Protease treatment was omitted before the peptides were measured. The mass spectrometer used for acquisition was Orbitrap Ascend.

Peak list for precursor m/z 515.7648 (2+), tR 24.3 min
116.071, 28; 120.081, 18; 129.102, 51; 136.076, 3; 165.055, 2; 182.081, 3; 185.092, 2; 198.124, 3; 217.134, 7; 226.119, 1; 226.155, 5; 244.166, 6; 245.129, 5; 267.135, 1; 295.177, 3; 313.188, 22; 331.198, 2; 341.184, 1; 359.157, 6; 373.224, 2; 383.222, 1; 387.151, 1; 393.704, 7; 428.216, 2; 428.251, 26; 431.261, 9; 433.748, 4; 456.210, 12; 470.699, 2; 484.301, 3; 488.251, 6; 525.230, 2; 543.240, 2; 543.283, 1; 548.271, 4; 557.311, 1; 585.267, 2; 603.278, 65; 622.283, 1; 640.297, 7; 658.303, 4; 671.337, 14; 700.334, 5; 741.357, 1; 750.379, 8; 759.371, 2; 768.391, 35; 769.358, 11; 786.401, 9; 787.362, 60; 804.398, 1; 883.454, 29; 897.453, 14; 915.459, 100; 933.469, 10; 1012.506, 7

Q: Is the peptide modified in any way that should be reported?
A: Negative.

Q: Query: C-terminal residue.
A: P = proline.

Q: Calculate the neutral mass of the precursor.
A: 1029.515 Da, the result of (m/z minus 1.00728) times 2.

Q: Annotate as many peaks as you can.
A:
  915.46 b8
  603.28 b5
  787.36 b7
  768.39 y7-H2O
  883.45 y8
  116.07 y1
  428.25 y4
  313.19 y3-H2O
  120.08 F immonium
  897.45 b8-H2O
  456.21 int. PKDD
  769.36 b7-H2O
  786.40 y7
  640.30 y6-H2O
  217.13 a2
  393.70 y7²⁺
  244.17 y2
  359.16 int. KDD
  488.25 b4
  700.33 b6
  226.16 y2-H2O
  245.13 b2
  658.30 y6
  585.27 b5-H2O
  373.22 b3
  331.20 y3
  185.09 int. PS
  428.22 int. DPSK
  759.37 a7
  341.18 int. PKD
  543.28 y5

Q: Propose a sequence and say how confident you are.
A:
1. FPKDDPSKP 99%